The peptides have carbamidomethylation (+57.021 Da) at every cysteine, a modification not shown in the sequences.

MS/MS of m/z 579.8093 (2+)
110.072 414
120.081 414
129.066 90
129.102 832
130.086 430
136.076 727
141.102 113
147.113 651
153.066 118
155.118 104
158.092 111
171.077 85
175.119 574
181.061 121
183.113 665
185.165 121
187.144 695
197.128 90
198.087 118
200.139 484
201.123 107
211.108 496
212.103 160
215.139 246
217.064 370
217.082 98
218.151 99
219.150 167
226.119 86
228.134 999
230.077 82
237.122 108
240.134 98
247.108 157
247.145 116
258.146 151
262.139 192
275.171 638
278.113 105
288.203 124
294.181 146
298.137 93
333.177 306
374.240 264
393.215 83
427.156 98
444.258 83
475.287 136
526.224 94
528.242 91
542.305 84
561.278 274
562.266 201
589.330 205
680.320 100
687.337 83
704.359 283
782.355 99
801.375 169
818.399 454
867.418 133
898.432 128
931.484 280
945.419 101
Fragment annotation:
147.11	y1
218.15	y2
275.17	y3
374.24	y4
475.29	y5
589.33	y6
704.36	y7
818.40	y8
931.48	y9
228.13	b2
129.10	y1-H2O
130.09	y1-NH3
201.12	y2-NH3
258.15	y3-NH3
687.34	y7-NH3
801.38	y8-NH3
211.11	b2-NH3
867.42	b8-NH3
200.14	a2
What it could be:
  LNLNDNTVGAK, 0.99
Monoisotopic mass: 1157.6041 Da
Cleavages seen: 9 of 10
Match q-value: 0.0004
Observed mass: 1157.604 Da
Residues the ladder does not order: L1-N2

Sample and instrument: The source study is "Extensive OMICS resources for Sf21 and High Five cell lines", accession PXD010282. Species in the dataset: Spodoptera frugiperda and Trichoplusia ni. Recorded for this sample: strain: Sf21; material: cells; extract: tryptic peptides, high pH reversed-phase prefractionated; method: MaxQuant Andromeda peak list, HCD FTMS. The digesting enzyme was trypsin. These are deconvoluted peaks, so an ion of higher charge, the precursor included, can appear at its 1+ m/z.